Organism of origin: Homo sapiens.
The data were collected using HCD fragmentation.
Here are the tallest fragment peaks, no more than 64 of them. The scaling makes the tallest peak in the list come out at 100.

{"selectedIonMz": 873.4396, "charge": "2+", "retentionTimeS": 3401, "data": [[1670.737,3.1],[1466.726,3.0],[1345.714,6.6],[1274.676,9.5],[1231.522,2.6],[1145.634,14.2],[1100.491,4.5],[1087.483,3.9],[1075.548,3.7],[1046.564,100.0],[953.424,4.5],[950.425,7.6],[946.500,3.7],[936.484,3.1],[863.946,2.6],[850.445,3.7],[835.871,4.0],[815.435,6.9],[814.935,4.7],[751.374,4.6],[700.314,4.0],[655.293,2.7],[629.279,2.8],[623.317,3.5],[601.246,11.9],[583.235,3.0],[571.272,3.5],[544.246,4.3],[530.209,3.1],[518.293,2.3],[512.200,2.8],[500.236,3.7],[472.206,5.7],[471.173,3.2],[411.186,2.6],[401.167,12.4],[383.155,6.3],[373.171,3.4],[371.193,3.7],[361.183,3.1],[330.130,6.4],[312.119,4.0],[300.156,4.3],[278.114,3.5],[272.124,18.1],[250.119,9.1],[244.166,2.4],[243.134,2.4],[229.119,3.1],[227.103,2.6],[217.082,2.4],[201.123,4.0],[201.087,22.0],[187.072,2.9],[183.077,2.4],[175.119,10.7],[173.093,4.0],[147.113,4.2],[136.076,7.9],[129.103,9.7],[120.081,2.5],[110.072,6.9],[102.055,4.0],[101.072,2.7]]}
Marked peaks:
m/z 1046.564: y9
m/z 201.087: b2
m/z 272.124: b3
m/z 1145.634: y10
m/z 401.167: b4
m/z 601.246: b6
m/z 175.119: y1
m/z 1274.676: y11
m/z 136.076: imm. Y
m/z 1345.714: y12
m/z 330.130: internal EAE
m/z 383.155: b4-H2O
m/z 472.206: b5
m/z 751.374: y6
m/z 300.156: internal AEV
m/z 201.123: internal EV-CO
m/z 102.055: imm. E
m/z 173.093: a2
m/z 312.119: internal EAE-H2O
m/z 700.314: b7
m/z 850.445: y7
m/z 623.317: y5
m/z 373.171: a4
m/z 229.119: internal EV
m/z 361.183: y3
m/z 583.235: b6-H2O
m/z 187.072: internal GE
m/z 101.072: imm. Q
m/z 183.077: b2-H2O
Rank 1: AEAEAEVPVVQYVGER (99%)
Mods: none
Formula: C76H120N20O27
Calculated monoisotopic mass: 1744.8632 Da
Error: +0.8 ppm
Share of listed intensity explained: 68%
Organism: Homo sapiens
Residues whose order the peaks leave open: A1-E2, P8-V9, Y12-V13, G14-E15